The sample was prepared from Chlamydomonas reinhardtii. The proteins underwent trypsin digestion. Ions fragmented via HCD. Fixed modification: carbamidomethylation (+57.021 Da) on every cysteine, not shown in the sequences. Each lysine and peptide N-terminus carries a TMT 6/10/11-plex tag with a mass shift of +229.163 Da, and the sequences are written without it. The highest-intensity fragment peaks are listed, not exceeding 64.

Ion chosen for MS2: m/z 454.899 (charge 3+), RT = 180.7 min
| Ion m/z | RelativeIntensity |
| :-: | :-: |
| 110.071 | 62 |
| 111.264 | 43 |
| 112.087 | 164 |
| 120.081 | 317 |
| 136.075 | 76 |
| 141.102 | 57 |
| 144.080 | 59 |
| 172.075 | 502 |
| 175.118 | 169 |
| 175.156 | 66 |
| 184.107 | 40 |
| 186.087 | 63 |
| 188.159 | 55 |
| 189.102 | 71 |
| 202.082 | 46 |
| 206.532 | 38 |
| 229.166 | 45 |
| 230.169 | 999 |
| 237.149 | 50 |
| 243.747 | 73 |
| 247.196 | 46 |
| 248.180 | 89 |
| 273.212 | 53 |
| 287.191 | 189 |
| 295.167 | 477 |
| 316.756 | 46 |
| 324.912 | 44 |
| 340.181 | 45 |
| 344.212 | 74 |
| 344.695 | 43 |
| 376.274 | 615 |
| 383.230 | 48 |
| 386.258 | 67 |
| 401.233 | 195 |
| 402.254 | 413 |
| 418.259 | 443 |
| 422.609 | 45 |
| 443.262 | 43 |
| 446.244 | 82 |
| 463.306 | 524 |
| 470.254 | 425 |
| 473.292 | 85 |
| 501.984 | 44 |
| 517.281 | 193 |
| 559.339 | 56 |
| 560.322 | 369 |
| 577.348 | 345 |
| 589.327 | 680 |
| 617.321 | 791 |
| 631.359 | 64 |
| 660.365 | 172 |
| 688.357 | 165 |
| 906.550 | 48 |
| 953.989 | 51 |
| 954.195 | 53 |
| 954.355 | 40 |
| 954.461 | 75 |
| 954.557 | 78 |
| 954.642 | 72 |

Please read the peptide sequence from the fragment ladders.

The precursor m/z of 454.899 at charge 3+ translates to a neutral mass of 1361.675 Da.

y series, C-terminal residue first, counted from water plus a proton (19.018):
y1 376.274: +357.256 = K(+229.16)
y2 463.306: +87.032 = S
y3 577.348: +114.042 = N
The last y ion falls 785.33 short of MH+, which corresponds to an unread stretch

b ladder (N-terminus first), start = proton (1.007):
b1 287.191: +286.184 = G with the terminal +229.16
b2 344.212: +57.021 = G
b3 401.233: +57.021 = G

From b 401.233, y 577.348 and the neutral mass: 385.11 = an unread stretch

The steps fix GGG[gap 385.11]NSK, where a mass stands for residues that they leave open.

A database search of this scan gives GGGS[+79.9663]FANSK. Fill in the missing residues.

The gap of 385.11 is S[+79.9663]FA, calculated 385.104.
The peptide's calculated mass is 1361.675 Da.

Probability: 0.99
Peak assignments:
120.081,imm(F)
186.087,internal-AN
202.082,internal-NS
230.169,cleaved tag
287.191,b1
344.212,b2
376.274,y1
401.233,b3
463.306,y2
470.254,b4-H3PO4
559.339,y3-H2O
560.322,y3-NH3
577.348,y3
617.321,b5-H3PO4
631.359,y4-NH3
688.357,b6-H3PO4